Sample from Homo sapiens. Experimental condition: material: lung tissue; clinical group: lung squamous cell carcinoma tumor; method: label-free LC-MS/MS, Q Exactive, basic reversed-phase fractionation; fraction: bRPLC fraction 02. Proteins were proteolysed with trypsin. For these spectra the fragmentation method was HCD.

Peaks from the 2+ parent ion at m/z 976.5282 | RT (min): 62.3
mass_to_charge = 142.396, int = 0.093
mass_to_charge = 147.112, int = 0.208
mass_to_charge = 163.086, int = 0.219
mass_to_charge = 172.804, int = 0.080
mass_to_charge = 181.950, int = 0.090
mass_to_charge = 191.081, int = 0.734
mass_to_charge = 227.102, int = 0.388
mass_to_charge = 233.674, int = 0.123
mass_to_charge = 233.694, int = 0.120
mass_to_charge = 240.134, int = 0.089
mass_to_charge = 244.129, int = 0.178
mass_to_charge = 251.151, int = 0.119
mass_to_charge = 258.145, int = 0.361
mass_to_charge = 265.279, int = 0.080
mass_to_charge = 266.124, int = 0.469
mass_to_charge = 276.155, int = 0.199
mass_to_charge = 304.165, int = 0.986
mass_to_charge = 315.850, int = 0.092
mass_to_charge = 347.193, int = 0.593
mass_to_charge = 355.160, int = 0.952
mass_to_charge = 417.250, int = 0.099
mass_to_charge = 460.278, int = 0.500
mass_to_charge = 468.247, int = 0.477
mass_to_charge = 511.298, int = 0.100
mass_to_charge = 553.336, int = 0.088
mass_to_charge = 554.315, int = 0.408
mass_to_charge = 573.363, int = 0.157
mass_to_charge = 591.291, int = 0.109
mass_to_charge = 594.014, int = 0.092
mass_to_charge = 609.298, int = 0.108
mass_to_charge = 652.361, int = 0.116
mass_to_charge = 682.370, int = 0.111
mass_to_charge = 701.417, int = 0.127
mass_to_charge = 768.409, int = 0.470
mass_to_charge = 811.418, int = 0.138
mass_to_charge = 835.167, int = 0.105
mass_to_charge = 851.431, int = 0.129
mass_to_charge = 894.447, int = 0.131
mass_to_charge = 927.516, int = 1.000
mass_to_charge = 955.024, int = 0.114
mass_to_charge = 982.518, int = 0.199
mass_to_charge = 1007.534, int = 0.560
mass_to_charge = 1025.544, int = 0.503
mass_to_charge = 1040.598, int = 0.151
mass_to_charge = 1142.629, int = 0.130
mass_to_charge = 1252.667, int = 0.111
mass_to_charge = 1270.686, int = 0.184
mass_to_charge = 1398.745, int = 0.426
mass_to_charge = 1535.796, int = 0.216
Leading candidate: [Carbamyl]-FLLHQETLPEQLLAEK (secure)
Modified residues: carbamylation on the N-terminus
Theoretical neutral mass: 1951.0415 Da
Precursor mass error: +0.2 ppm
Matched intensity: 83%
Bond coverage: 14 of 15
Observed mass: 1951.042 Da
Residues whose order the peaks leave open: P9-E10
Assignments:
927.516: y8
304.165: b2
355.160: int. PEQ
191.081: b1
347.193: y3
1007.534: b8-H2O
1025.544: b8
460.278: y4
468.247: int. LPEQ
768.409: y13^2
266.124: int. HQ
1398.745: y12
554.315: b4
227.102: int. PE
258.145: y2-H2O
163.086: a1
1535.796: y13
147.112: y1
276.155: y2
1270.686: y11
573.363: y5
1040.598: y9
811.418: b6
894.447: b7-H2O
701.417: y6
251.151: int. LH
1252.667: y11-H2O
682.370: b5
417.250: b3